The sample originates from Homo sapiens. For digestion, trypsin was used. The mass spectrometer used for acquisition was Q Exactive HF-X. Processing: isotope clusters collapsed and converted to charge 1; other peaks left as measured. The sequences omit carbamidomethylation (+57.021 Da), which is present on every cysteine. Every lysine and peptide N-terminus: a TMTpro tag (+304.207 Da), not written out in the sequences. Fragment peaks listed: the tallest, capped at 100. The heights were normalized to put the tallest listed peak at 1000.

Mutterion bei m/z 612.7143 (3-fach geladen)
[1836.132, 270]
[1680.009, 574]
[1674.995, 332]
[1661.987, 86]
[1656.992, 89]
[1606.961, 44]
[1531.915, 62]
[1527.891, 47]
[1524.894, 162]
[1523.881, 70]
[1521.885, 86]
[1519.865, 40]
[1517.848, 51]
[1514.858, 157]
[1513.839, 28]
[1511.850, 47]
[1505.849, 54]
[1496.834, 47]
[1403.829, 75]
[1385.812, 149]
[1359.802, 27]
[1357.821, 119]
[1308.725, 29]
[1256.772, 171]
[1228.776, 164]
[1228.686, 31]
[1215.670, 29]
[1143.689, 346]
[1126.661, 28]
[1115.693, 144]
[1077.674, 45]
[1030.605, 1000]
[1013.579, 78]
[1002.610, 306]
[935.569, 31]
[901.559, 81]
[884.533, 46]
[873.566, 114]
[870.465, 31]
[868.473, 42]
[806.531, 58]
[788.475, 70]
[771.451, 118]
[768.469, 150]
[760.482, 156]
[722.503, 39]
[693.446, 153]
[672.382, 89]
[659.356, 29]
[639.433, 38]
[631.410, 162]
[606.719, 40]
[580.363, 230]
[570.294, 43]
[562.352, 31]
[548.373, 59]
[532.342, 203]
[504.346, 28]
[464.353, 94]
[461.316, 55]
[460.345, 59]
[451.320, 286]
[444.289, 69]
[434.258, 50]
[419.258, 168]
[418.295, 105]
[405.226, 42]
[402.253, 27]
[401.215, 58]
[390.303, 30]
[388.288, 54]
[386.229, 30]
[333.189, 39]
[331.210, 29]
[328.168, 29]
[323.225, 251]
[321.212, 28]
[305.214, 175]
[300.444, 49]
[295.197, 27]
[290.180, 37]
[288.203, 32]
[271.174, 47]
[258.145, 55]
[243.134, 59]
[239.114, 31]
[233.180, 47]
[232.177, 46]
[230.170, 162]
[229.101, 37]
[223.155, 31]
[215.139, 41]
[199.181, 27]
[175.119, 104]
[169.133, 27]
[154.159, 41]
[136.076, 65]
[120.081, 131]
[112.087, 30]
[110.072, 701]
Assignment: RPMVIEIIEK
Estimated confidence: 99%
Close rivals: -
Mass error: +0.6 ppm | Intensity explained: 44% | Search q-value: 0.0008 | From protein: Complex I assembly factor TMEM126B, mitochondrial (TMEM126B, Q8IUX1) | Residues: 50-59 | Stretches of unproven order: P2-V4
Explained peaks:
R-NH3 immonium	112.087
b2-NH3++	271.174
cleaved tag	305.214
int(PMV)	328.168
b4-NH3++	386.229
y1	451.320
b1	461.316
y2-H2O	562.352
int(PMVIE)	570.294
y2	580.363
b3-NH3	672.382
y3	693.446
a4	760.482
b4-NH3	771.451
b4	788.475
y4	806.531
a5	873.566
b5-NH3	884.533
b5	901.559
y5	935.569
a6	1002.610
b6-NH3	1013.579
b6	1030.605
a7	1115.693
b7-NH3	1126.661
b7	1143.689
a8	1228.776
b8	1256.772
a9	1357.821
b9	1385.812
p	1836.132